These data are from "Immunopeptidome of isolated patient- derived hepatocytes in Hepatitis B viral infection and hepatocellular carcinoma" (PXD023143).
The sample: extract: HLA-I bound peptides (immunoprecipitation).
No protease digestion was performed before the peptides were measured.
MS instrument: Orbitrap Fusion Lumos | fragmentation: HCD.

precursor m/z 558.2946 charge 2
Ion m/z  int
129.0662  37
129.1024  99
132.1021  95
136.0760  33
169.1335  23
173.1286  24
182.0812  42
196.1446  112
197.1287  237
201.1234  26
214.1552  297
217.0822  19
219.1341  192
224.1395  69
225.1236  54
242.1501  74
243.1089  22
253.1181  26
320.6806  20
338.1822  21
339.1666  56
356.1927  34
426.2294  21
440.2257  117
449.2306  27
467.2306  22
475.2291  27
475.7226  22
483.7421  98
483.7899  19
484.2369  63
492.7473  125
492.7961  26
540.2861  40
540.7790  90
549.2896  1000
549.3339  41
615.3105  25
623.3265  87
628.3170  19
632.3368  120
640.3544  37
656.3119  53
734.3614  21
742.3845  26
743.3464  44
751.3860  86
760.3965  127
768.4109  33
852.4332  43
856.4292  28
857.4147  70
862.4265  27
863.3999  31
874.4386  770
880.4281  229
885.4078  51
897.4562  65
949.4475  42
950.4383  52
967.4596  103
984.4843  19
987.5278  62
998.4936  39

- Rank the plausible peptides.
  QINQRQESL, high, 99%

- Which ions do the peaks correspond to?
  132.1021 = y1; 201.1234 = y2-H2O; 214.1552 = a2; 217.0822 = internal-ES; 219.1341 = y2; 224.1395 = b2-H2O; 225.1236 = b2-NH3; 242.1501 = b2; 243.1089 = internal-NQ; 320.6806 = b5++; 338.1822 = b3-H2O; 339.1666 = b3-NH3; 356.1927 = b3; 440.2257 = b7-H2O++; 449.2306 = b7++; 467.2306 = b4-NH3; 483.7421 = b8-H2O++; 484.2369 = b8-NH3++; 492.7473 = b8++; 549.2896 = precursor-H2O++; 615.3105 = y5-NH3; 623.3265 = b5-NH3; 632.3368 = y5; 640.3544 = b5; 742.3845 = y6-H2O; 751.3860 = b6-NH3; 760.3965 = y6; 768.4109 = b6; 856.4292 = y7-H2O; 857.4147 = y7-NH3; 874.4386 = y7; 880.4281 = b7-NH3; 897.4562 = b7; 967.4596 = b8-NH3; 984.4843 = b8; 987.5278 = y8

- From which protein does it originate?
  Tyrosine-protein phosphatase non-receptor type 6 (PTPN6, P29350), residues 435 to 443.

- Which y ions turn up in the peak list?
  y1, y2, y5, y6, y7 and y8.